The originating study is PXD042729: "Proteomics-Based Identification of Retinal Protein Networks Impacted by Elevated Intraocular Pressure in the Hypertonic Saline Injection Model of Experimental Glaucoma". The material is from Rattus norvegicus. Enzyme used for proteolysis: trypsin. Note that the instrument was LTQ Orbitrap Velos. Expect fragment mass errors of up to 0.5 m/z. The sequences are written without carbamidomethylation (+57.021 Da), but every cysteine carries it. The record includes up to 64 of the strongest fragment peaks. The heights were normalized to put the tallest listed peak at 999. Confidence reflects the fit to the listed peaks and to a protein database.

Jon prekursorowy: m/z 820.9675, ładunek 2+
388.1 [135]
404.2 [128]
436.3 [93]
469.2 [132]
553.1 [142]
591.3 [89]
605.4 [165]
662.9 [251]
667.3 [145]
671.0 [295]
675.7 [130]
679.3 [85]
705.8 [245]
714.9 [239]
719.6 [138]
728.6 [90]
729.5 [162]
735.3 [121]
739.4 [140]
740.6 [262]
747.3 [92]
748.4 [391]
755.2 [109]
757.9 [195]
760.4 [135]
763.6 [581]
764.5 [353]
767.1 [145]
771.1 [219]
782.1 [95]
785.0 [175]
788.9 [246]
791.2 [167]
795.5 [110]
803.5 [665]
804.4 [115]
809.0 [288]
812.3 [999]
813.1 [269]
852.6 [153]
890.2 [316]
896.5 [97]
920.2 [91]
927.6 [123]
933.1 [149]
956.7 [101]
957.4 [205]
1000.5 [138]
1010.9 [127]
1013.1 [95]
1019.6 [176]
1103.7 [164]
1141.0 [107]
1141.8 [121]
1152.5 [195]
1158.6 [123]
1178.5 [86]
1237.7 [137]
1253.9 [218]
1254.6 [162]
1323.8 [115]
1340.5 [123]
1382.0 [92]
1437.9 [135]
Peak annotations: 388.1: b4, 404.2: y4, 671.0: y13²⁺, 763.6: y15²⁺, 795.5: b8-H2O, 812.3: precursor-H2O²⁺, 896.5: b9-H2O, 927.6: y9, 1237.7: b12, 1253.9: y12, 1323.8: y13-NH3, 1437.9: b14
ID: DGKSPTKVTPLLAEGK [high]
Mods: none
Elemental formula: C72H125N19O24
Calculated monoisotopic mass: 1639.9145 Da
Mass error: +3.6 ppm
Backbone bonds with an ion: 6 of 15
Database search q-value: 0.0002
From protein: Erythrocyte membrane protein band 4.1-like 2 (Epb41l2, A0A0G2K162)
Position in protein: 588-603
Taxon: Rattus norvegicus